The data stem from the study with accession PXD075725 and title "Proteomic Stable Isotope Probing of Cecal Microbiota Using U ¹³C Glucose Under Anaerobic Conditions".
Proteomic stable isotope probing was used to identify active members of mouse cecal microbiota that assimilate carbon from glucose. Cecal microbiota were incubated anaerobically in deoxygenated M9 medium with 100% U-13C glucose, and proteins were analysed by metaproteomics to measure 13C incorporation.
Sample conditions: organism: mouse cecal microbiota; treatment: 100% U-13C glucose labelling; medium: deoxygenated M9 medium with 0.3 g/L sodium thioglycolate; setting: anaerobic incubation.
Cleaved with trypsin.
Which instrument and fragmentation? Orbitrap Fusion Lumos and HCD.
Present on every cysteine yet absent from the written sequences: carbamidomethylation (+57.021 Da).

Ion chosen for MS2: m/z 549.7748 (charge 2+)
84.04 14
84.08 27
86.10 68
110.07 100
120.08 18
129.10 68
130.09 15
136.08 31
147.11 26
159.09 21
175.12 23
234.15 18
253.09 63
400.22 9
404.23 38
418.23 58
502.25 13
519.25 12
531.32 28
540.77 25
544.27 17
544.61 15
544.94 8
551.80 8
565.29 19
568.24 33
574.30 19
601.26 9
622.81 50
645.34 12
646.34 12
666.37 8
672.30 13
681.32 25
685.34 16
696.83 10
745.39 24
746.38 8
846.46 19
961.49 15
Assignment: HDTVDIPSSK, near certain
Theoretical neutral mass: 1097.5353 Da
Error: -0.2 ppm
Explained intensity: 60%
Backbone bonds with an ion: 7 of 9
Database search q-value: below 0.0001
Neutral mass: 1097.535 Da
Order taken from the database: T3-V4, P7-S8
Peak identities:
* 84.08 = immonium K-NH3
* 86.10 = immonium L/I
* 110.07 = immonium H
* 129.10 = y1-H2O
* 130.09 = y1-NH3
* 147.11 = y1
* 234.15 = y2
* 253.09 = b2
* 400.22 = y4-H2O
* 418.23 = y4
* 531.32 = y5
* 540.77 = precursor-H2O++
* 568.24 = b5
* 646.34 = y6
* 681.32 = b6
* 846.46 = y8
* 961.49 = y9